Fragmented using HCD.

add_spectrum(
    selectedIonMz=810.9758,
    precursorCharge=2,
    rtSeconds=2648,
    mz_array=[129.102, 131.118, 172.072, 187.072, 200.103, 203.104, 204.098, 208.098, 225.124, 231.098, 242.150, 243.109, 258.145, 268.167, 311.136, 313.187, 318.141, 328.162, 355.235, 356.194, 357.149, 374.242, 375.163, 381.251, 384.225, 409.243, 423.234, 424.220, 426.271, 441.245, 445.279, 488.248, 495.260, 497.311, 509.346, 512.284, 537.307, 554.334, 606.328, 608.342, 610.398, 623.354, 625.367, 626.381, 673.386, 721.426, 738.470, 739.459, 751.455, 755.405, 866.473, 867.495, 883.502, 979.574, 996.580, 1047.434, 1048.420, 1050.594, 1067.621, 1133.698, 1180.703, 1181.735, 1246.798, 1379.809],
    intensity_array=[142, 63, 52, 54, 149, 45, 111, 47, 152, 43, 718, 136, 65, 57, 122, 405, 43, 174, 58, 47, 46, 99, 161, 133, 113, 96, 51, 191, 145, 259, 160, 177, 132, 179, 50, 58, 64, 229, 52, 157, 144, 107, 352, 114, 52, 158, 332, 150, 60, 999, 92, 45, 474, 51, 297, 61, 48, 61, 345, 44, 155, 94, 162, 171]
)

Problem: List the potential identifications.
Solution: IQAQLALKPGLIGNAN [confident]

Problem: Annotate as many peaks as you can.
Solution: y2 (204.098), y3 (318.141), y4 (375.163), y5 (488.248), y8 (755.405), y9 (883.502), y10 (996.580), y11 (1067.621), y12 (1180.703), y14 (1379.809), b2 (242.150), b3 (313.187), b4 (441.245), b5 (554.334), b6 (625.367), b11 (1133.698), b12 (1246.798), y2-NH3 (187.072), y9-NH3 (866.473), y11-NH3 (1050.594), b2-NH3 (225.124), b4-H2O (423.234), b4-NH3 (424.220), b5-NH3 (537.307), b6-NH3 (608.342), b7-NH3 (721.426), int. GN (172.072), int. QA (200.103), int. GNA (243.109), int. PGL (268.167), int. QAQ (328.162), int. IGNA (356.194), int. PGLI (381.251), int. AQLA (384.225), int. QLAL (426.271)